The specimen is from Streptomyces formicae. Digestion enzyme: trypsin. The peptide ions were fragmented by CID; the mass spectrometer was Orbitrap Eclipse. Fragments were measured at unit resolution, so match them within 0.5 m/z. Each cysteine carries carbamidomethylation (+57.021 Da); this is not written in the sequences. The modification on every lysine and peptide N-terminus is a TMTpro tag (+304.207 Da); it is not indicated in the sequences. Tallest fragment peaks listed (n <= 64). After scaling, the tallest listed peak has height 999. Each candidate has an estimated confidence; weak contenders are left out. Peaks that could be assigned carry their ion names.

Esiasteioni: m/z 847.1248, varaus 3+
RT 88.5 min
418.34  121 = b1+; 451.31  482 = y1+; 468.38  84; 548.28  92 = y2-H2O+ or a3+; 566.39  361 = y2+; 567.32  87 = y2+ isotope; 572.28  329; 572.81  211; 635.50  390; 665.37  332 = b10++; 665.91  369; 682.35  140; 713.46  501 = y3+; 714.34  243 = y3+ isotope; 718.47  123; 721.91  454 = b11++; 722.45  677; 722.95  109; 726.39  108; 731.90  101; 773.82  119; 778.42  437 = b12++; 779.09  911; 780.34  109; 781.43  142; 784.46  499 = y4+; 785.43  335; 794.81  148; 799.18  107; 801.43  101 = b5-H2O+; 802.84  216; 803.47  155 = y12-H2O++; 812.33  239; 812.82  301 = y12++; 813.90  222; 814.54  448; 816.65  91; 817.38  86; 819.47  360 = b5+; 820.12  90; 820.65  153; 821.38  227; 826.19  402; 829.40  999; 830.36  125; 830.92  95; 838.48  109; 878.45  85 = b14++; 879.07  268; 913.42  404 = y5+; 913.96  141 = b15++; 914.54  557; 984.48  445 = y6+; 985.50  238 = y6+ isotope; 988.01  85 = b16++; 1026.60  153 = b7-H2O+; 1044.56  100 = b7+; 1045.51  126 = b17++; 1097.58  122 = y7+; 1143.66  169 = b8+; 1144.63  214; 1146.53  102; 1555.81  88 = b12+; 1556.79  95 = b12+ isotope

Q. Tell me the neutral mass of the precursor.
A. 2538.353 Da, the result of (m/z minus 1.00728) times 3.

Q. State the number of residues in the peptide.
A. Number of residues: 18.

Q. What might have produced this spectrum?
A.
1) LSAQDPQVGELIAEAM(ox)DK [near certain]

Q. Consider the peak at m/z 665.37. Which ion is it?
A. The signal at m/z 665.37 corresponds to b10++, namely the first 10 residues (LSAQDPQVGE), charge 2+.